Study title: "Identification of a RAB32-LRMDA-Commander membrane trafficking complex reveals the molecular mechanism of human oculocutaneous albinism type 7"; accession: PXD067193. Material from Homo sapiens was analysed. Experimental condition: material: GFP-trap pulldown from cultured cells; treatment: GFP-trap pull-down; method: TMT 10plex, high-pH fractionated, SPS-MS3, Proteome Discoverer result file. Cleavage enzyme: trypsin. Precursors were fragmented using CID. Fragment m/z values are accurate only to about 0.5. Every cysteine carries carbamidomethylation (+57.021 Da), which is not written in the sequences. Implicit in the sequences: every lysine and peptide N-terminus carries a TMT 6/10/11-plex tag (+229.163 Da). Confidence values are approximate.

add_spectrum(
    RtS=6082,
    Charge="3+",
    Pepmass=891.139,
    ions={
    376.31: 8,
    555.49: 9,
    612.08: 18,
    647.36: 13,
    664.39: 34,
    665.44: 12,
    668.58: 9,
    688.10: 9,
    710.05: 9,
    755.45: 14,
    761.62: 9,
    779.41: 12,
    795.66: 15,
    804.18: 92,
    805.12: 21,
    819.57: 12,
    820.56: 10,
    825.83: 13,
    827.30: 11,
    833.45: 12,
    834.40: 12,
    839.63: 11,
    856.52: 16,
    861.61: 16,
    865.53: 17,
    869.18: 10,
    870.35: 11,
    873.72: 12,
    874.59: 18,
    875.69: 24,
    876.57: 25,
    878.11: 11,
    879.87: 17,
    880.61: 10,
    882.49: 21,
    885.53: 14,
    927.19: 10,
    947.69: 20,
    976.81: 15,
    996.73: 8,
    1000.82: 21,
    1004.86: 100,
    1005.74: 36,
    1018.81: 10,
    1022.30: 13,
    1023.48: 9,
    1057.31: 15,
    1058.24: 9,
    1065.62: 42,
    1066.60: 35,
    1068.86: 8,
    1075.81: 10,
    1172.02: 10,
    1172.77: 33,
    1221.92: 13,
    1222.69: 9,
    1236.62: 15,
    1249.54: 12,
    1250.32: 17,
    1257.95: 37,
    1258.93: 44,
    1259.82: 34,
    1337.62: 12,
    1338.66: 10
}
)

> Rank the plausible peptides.
VTELFMDNKNELDQCK (confidence 98%)

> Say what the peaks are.
376.31: y1
647.36: y3-NH3
664.39: y3
665.44: y3 iso1
779.41: y4
804.18: y9++
819.57: b5
825.83: b10++
861.61: y10++
885.53: prec-H2O+++
927.19: y11++
1000.82: y12++
1004.86: b13++
1057.31: y13++
1065.62: b7
1066.60: b7 iso1
1068.86: b14++
1172.02: y15++

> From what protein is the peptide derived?
Kinesin-like protein KIF11 (KIF11, P52732), residues 436 to 451.

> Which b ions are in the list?
b5, b7, b10, b13 and b14.

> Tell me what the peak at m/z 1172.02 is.
You are looking at y15++ at m/z 1172.02, which corresponds to the last 15 residues (TELFMDNKNELDQCK), charge 2+.